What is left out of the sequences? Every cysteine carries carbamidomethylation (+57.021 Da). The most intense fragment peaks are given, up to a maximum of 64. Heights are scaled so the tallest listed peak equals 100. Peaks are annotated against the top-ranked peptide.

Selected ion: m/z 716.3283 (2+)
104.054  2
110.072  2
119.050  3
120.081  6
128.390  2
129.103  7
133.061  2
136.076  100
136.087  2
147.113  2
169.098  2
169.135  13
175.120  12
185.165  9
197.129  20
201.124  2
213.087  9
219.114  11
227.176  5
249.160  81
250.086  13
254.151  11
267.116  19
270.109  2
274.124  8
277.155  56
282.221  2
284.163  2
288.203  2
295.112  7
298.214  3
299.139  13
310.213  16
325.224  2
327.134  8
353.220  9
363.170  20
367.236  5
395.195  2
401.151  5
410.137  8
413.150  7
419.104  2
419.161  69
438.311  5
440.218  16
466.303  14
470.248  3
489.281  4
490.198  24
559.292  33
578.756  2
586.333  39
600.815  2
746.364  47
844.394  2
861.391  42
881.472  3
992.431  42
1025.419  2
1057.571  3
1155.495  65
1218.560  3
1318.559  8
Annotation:
104.054  imm. M
136.076  imm. Y
175.120  y1
249.160  a2
267.116  YM-CO internal
277.155  b2
288.203  y2
295.112  YM internal
299.139  YY-CO internal
327.134  YY internal
410.137  YMD internal
440.218  b3
489.281  y4
586.333  y5
746.364  y6
861.391  y7
992.431  y8
1155.495  y9
1318.559  y10
Rank 1: IYYMDCPSNLR, confident
Mods: only the fixed ones | Calculated monoisotopic mass: 1430.6323 Da | Precursor mass error: +6.8 ppm | Backbone bonds with an ion: 9 of 10 | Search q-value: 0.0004 | Protein's organism: Nematostella vectensis | Cleavage: one end was not made by the enzyme

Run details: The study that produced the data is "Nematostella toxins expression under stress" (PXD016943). Sample from Nematostella vectensis. Sample details: material: whole polyps (3 females pooled); strain: North Carolina population; treatment: control (20 °C, normal conditions). Peptides were produced with trypsin as the protease. The spectra come from Q Exactive, and fragmentation was by HCD.